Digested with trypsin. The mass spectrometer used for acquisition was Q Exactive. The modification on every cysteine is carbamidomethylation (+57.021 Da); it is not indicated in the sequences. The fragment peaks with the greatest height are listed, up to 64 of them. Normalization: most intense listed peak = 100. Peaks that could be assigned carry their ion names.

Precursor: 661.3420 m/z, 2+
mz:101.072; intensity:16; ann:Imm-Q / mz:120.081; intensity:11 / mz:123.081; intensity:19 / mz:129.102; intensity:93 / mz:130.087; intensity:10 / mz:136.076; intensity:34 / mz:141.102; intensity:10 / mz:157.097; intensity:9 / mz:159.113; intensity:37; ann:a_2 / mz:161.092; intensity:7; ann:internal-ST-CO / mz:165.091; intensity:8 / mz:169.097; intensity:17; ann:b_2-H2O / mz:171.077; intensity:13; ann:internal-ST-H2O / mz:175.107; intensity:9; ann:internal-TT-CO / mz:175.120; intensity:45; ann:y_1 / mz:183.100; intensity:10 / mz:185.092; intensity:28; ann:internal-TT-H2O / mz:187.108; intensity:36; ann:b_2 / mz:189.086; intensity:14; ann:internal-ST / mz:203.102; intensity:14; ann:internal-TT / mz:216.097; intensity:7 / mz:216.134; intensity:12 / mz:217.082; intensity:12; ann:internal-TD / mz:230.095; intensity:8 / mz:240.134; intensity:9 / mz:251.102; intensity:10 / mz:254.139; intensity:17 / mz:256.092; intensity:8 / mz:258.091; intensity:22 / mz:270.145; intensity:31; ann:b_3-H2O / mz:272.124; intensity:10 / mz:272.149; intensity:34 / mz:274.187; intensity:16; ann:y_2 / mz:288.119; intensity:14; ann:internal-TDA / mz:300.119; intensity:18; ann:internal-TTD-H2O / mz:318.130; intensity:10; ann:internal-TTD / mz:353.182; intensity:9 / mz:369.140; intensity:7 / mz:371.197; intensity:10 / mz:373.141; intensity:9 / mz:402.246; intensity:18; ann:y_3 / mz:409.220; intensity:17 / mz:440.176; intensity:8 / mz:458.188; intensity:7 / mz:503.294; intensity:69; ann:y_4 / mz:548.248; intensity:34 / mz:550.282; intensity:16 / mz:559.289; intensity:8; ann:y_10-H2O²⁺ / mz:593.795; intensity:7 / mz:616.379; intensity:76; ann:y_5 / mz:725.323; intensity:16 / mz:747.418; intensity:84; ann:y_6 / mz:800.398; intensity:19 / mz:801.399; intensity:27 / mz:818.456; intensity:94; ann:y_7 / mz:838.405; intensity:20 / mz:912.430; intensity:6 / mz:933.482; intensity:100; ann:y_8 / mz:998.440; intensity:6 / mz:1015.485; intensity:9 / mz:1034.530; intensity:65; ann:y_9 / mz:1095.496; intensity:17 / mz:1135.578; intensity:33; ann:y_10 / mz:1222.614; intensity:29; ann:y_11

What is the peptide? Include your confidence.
{"VSTTDAMLTQVR": "99%"}

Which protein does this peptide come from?
Pyruvate kinase (pyk, Q1D6L5), residues 418 to 429.

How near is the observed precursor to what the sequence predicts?
The theoretical m/z is 661.3427, which gives an error of -1.0 ppm.